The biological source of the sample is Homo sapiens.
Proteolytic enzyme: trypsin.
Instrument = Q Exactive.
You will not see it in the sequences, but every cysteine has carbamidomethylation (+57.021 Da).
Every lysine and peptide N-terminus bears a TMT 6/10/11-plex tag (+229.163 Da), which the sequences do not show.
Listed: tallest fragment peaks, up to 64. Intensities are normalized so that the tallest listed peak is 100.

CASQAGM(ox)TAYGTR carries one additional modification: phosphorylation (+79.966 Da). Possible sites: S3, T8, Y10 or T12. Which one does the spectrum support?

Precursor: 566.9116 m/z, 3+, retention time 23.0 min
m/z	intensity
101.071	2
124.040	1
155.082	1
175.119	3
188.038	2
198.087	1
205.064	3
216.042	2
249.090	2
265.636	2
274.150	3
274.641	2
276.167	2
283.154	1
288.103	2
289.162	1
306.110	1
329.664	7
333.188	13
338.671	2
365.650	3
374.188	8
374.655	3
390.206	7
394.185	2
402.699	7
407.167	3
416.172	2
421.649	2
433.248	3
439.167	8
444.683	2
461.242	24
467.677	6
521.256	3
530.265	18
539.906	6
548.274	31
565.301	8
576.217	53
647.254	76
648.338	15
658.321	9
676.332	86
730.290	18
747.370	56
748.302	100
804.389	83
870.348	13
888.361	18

Putting the modification on Y10 matches y4 at 576.217 and y5 at 647.254; putting it on T8 does not. Agreement with y2 at 276.167 and y3 at 333.188 is found for Y10 but not for T12. Placement on Y10 fits b4 at 676.332, y6 at 748.302 and b6 at 804.389; placement on S3 does not. Y10 carries the modification: CASQAGM(ox)TAY(ph)GTR.

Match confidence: confident
Peak assignments:
ion	m/z
y6	748.302
b4	676.332
b6	804.389
y5	647.254
b5	747.370
y4	576.217
b3	548.274
b2	461.242
y6-H2O	730.290
y8-CH4SO	888.361
b3-H2O	530.265
a4	648.338
y3	333.188
b4-H2O	658.321
y7-H2O^2	439.167
b1	390.206
y8-H2O^2	467.677
a2	433.248
y1	175.119
y6^2	374.655
y6-H2O^2	365.650
internal-GM(ox)	205.064
y2	276.167
immonium Y(ph)	216.042
internal-GM(ox)T-H2O	288.103
internal-M(ox)T	249.090
immonium Q	101.071
internal-GM(ox)T	306.110